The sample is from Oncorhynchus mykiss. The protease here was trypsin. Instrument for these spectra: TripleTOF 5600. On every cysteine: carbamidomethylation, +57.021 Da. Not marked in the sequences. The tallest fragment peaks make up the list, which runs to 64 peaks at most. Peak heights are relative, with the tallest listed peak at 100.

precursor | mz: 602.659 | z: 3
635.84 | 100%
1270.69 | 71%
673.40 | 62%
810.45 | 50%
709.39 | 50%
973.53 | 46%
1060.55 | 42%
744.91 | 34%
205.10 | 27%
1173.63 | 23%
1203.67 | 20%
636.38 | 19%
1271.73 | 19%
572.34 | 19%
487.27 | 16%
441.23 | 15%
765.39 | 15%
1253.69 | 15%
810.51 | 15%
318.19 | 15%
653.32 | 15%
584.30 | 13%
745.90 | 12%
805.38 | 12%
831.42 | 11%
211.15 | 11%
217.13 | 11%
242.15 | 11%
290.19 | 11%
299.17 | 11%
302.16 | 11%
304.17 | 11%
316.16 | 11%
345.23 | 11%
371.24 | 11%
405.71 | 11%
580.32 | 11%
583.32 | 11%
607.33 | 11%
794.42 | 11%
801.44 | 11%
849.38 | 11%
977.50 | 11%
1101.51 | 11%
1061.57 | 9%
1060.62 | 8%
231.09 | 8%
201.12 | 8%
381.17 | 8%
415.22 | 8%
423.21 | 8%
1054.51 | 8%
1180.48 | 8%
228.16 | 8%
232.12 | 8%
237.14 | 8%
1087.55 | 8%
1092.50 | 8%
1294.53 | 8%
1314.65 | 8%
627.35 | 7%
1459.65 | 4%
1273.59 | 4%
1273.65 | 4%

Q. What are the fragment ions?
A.
- internal-LS, 201.12
- b2, 205.10
- internal-GIA, 242.15
- y3, 345.23
- y5, 572.34
- y11-NH3++, 627.35
- y11++, 635.84
- y6, 673.40
- y12++, 709.39
- y13++, 744.91
- y14++, 801.44
- y7, 810.45
- y8, 973.53
- y9, 1060.55
- y10, 1173.63
- y11, 1270.69

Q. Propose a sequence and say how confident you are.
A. FGIAFPLSYHTLNGIR, confident